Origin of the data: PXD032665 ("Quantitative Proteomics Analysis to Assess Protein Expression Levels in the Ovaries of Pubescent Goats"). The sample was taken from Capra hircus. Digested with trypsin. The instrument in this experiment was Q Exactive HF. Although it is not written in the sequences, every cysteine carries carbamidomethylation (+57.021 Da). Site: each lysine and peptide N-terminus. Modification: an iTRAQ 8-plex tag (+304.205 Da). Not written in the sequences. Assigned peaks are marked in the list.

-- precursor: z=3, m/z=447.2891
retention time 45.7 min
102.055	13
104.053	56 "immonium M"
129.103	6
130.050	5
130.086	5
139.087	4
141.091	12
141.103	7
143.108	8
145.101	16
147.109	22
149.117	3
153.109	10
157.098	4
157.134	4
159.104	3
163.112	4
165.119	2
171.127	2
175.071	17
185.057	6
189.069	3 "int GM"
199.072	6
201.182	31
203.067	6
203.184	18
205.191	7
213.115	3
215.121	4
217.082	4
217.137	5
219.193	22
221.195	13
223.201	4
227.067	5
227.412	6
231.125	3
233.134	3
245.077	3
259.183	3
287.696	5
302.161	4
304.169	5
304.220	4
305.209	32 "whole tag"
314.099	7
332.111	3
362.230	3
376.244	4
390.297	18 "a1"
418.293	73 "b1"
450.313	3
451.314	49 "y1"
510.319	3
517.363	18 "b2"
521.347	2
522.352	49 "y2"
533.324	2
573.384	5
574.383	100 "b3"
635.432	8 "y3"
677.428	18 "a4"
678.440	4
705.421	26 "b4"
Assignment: IVGMIAK - 99%
Modifications: only the fixed ones | Elemental formula: C47[13C]14H110N14[15N]2O14S | Calculated monoisotopic mass: 1338.8519 Da | Error: -4.8 ppm | Bonds covered: 6 of 6 | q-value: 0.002 | From protein: AP-3 complex subunit beta (AP3B1, A0A452F703) | Location: 66-72 | Order not shown by the fragments: none